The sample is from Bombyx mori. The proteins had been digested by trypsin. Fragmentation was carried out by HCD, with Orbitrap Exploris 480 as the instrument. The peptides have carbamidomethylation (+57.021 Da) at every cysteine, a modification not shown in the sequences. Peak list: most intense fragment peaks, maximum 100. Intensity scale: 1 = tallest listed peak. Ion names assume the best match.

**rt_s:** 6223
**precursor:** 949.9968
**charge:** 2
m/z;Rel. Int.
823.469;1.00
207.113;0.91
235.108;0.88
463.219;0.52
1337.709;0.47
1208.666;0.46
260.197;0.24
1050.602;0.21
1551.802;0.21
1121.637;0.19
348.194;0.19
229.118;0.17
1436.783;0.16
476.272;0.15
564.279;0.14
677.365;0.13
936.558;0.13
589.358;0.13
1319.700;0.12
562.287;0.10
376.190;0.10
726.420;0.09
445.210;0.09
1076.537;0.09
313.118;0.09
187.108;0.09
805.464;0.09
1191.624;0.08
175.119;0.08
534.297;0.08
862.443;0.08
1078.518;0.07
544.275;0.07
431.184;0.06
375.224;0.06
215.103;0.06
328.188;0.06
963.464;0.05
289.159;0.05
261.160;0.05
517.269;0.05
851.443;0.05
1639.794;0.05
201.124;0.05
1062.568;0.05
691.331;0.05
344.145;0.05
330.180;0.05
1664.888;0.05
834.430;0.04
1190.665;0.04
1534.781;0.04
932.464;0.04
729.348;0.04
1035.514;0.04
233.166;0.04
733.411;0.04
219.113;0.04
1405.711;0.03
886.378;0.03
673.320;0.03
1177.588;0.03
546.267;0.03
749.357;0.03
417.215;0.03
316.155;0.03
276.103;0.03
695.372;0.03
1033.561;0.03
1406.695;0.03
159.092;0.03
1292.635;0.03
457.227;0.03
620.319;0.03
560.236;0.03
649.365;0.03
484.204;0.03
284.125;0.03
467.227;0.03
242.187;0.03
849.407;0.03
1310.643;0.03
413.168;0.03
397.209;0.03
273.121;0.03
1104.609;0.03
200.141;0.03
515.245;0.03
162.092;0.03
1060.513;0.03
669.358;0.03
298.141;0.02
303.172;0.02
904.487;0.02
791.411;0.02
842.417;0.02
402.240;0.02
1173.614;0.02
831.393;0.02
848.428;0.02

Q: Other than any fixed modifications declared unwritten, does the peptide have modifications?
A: No reportable modification.

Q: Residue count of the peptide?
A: Peptide length = 17 residues.

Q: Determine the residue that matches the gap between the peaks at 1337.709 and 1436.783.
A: Observed 99.074, residue mass 99.068, matched to valine (V).

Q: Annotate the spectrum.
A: {"187.108": "internal DV-CO", "201.124": "internal LD-CO", "207.113": "a2", "215.103": "internal DV", "229.118": "internal LD", "233.166": "internal FL-CO", "235.108": "b2", "242.187": "y2-H2O", "260.197": "y2", "261.160": "internal FL", "273.121": "internal SAN", "328.188": "internal LDV", "330.180": "b3-H2O", "344.145": "internal DVE", "348.194": "b3", "375.224": "y3", "376.190": "internal FLD", "445.210": "b4-H2O", "457.227": "internal LDVE", "463.219": "b4", "467.227": "internal HLTD", "476.272": "y4", "534.297": "a5", "544.275": "b5-H2O", "562.287": "b5", "564.279": "internal PHLTD", "589.358": "y5", "669.358": "y12++", "673.320": "b6-H2O", "677.365": "internal PHLTDL", "691.331": "b6", "726.420": "y6", "805.464": "y7-H2O", "823.469": "y7", "831.393": "b8-H2O", "849.407": "b8", "936.558": "y8", "1033.561": "y9-NH3", "1050.602": "y9", "1076.537": "b10", "1104.609": "y10-NH3", "1121.637": "y10", "1190.665": "y11-H2O", "1191.624": "y11-NH3", "1208.666": "y11", "1292.635": "b12-H2O", "1310.643": "b12", "1319.700": "y12-H2O", "1337.709": "y12", "1405.711": "b13-H2O", "1406.695": "b13-NH3", "1436.783": "y13", "1534.781": "y14-NH3", "1551.802": "y14", "1639.794": "b15", "1664.888": "y15"}

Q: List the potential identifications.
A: SFLDVESANLPHLTDLK
Confidence: high, 99%